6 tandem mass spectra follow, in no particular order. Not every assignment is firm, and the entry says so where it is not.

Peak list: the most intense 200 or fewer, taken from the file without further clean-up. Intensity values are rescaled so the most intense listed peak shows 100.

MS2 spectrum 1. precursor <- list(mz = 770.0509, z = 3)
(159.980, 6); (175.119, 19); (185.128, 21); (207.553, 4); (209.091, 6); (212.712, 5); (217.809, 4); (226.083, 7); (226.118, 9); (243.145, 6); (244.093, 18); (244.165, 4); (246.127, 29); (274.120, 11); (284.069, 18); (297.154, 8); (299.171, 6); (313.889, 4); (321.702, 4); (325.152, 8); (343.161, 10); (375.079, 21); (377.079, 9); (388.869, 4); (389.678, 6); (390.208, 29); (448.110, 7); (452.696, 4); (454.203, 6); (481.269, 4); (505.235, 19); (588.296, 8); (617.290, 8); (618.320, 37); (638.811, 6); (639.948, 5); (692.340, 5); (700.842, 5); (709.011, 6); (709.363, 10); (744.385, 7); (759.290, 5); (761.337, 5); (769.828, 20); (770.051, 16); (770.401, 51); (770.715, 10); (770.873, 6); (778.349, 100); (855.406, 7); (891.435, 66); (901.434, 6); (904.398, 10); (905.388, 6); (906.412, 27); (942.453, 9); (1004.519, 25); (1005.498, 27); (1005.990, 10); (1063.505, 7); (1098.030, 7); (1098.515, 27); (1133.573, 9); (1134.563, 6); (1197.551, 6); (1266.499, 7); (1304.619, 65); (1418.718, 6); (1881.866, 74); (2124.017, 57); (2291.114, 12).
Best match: LANVMMGPYRQDLLAK[Carbamidomethyl]C[Carbamidomethyl]DR
Match confidence: 0.10
Competing matches: LANVMMGPYRQD[Carbamidomethyl]LLAKC[Carbamidomethyl]DR, probability 0.10; LANVM[Carbamidomethyl]MGPYRQDLLAKC[Carbamidomethyl]DR, probability 0.05; LANVMM[Carbamidomethyl]GPYRQDLLAKC[Carbamidomethyl]DR, probability 0.05
These differ only in where the modification sits.
Fragment assignments (best match): y1 (175.12), b2 (185.13), b3 (299.17), y9^2 (588.30), prec^3 (770.05), y16^2 (1005.50), y18^2 (1098.03), b10 (1133.57), y17 (2124.02)

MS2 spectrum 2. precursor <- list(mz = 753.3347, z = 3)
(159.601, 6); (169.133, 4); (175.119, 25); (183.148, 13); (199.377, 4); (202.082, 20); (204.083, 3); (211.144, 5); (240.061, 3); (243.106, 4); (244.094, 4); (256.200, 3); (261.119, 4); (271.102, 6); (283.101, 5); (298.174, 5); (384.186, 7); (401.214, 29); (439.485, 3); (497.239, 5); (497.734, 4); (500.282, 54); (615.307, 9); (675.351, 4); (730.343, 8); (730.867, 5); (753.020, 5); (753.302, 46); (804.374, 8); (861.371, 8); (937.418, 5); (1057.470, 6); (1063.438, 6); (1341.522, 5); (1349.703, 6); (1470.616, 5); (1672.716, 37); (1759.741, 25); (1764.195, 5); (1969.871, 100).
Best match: not identified

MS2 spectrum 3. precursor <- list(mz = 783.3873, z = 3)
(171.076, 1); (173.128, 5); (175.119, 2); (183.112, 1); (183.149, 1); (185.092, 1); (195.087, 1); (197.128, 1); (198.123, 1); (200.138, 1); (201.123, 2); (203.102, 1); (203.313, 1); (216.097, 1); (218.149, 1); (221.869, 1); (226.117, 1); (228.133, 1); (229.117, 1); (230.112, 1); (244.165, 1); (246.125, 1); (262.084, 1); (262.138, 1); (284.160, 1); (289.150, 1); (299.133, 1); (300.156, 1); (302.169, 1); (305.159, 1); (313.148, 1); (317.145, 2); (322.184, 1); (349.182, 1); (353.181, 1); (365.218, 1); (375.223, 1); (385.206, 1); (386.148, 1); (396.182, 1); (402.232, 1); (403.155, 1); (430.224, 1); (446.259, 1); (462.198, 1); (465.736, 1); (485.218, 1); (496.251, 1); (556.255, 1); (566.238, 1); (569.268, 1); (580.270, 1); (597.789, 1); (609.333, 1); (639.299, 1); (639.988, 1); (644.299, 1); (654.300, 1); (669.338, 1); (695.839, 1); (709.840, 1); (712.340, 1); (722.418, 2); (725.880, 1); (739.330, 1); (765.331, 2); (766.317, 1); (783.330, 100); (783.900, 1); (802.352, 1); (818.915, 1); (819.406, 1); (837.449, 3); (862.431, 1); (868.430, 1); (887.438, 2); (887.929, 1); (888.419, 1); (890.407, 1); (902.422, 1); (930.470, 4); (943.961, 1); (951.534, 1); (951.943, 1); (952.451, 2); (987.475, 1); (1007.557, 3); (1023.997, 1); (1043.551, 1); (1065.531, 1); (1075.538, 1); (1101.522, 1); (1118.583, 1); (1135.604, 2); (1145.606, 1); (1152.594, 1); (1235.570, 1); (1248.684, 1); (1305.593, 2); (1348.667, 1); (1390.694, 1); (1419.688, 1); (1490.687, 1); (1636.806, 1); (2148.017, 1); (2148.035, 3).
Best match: no peptide assigned

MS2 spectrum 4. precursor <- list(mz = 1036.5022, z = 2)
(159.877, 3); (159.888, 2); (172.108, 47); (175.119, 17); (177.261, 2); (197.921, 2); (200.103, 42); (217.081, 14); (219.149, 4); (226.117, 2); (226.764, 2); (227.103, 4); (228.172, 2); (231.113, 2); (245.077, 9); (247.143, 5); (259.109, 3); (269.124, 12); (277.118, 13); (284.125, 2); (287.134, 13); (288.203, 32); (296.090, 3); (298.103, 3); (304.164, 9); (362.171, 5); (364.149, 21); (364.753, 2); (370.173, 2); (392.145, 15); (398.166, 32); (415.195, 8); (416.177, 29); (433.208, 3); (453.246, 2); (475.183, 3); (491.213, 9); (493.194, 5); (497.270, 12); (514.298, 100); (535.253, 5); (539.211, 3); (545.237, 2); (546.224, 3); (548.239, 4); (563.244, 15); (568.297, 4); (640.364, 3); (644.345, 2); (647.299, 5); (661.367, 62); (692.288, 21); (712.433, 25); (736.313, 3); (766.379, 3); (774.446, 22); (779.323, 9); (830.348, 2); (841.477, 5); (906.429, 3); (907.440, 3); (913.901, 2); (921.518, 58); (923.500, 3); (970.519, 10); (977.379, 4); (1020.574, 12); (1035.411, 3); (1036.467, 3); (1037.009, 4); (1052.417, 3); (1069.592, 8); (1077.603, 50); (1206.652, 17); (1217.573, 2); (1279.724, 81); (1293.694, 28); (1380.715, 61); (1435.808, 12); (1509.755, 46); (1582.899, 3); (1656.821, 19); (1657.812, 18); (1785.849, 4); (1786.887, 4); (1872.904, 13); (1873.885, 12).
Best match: [Carbamidomethyl]-AASEFESSEGVFLFPELR
Match confidence: 0.65
Fragment assignments: a2 (172.11), y1 (175.12), b2 (200.10), int. SE (217.08), int. VF-CO (219.15), int. PE (227.10), int. VF (247.14), int. EF-H2O (259.11), b3-H2O (269.12), int. EF (277.12), b3 (287.13), y2 (288.20), int. GVF (304.16), int. SEF (364.15), b4-H2O (398.17), b4 (416.18), int. EGVF (433.21), int. SEFE (493.19), y4-NH3 (497.27), y4 (514.30), a5 (535.25), b5-H2O (545.24), b5 (563.24), y5-NH3 (644.35), y5 (661.37), b6 (692.29), y6 (774.45), b7 (779.32), y7 (921.52), b9-H2O (977.38), b10 (1052.42), y9 (1077.60), y10 (1206.65), y12 (1380.72), y13 (1509.76), y14 (1656.82), y14 isotope (1657.81), y16 (1872.90)

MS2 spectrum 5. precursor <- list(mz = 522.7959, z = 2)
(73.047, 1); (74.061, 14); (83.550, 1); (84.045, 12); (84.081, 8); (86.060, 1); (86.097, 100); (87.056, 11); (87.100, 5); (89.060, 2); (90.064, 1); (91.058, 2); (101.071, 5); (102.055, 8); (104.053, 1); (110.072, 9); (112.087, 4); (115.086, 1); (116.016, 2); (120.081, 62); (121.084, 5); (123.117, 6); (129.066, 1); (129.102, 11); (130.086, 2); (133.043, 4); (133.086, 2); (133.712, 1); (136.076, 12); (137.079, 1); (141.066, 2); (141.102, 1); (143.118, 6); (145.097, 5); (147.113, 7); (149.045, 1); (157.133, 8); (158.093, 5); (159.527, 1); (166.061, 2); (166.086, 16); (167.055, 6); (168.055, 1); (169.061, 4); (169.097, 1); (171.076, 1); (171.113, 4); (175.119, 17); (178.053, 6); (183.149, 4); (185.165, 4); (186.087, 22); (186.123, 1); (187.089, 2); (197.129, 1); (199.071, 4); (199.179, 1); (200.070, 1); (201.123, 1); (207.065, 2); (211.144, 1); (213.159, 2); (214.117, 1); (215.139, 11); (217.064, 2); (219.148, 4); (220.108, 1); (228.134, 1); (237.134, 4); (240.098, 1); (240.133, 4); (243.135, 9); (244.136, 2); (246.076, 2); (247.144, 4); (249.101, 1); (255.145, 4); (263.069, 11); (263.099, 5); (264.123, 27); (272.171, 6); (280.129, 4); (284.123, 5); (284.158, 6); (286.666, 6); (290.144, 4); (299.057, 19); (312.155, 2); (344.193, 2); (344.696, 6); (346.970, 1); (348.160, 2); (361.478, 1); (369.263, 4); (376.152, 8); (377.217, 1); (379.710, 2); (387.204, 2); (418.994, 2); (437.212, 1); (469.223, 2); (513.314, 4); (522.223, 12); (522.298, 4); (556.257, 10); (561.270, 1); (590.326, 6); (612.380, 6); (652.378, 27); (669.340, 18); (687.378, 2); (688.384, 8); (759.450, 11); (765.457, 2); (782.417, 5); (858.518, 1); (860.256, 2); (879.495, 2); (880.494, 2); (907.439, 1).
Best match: LVRPADINF
Match confidence: 0.40
Fragment assignments: Imm-L/I (86.10), Imm-N (87.06), Imm-L/I isotope (87.10), Imm-R-NH3 (112.09), Imm-F (120.08), Imm-F isotope (121.08), y1 (166.09), a2 (185.17), b2 (213.16), y2-NH3 (263.10), y2 (280.13), int. PAD (284.12), b3 (369.26), y5-H2O (561.27), b6 (652.38), b7 (765.46), b8 (879.50), b8 isotope (880.49)

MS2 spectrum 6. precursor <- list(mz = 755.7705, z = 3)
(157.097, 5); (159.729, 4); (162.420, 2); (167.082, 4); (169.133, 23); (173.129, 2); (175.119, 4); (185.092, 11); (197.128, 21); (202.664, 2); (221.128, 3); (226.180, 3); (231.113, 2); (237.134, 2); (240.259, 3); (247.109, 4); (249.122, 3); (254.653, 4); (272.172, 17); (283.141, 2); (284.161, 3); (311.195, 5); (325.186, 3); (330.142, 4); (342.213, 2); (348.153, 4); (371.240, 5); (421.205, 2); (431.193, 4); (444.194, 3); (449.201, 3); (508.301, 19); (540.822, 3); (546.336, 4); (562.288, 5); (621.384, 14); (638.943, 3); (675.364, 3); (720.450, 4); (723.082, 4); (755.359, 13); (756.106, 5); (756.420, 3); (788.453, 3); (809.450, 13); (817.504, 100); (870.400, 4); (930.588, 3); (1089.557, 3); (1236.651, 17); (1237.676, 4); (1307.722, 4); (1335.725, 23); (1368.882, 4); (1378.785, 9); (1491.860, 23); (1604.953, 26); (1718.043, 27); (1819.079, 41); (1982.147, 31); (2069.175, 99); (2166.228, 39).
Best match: VPSYTLILPSLELPVLHVPR + a sodium ion in place of a proton (+21.982 Da) (site open)
Match confidence: 0.90
Fragment assignments: int. PS-CO (157.10), int. PS-H2O (167.08), a2 (169.13), y1 (175.12), int. PS (185.09), b2 (197.13), int. HV (237.13), y4^2 (254.65), y2 (272.17), b3 (284.16), y5^2 (311.20), int. PSY-H2O (330.14), int. PSY (348.15), y3 (371.24), int. PSYT (449.20), y4 (508.30), int. PVLHV (546.34), int. PSYTL (562.29), y5 (621.38), y6 (720.45), y7 (817.50), y8 (930.59), a12 (1307.72), b12 (1335.73), y12 (1378.79), y13 (1491.86), y14 (1604.95), y15 (1718.04), y16 (1819.08), y17 (1982.15), y18 (2069.18), y19 (2166.23)

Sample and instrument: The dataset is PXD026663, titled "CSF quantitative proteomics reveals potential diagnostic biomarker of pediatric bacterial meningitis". Biological source: Homo sapiens. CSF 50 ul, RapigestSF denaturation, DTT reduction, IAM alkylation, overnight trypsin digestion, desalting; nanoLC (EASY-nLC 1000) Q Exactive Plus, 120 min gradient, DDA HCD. Digestion: trypsin. Charge deconvolution was applied to those fragments whose charge was readable.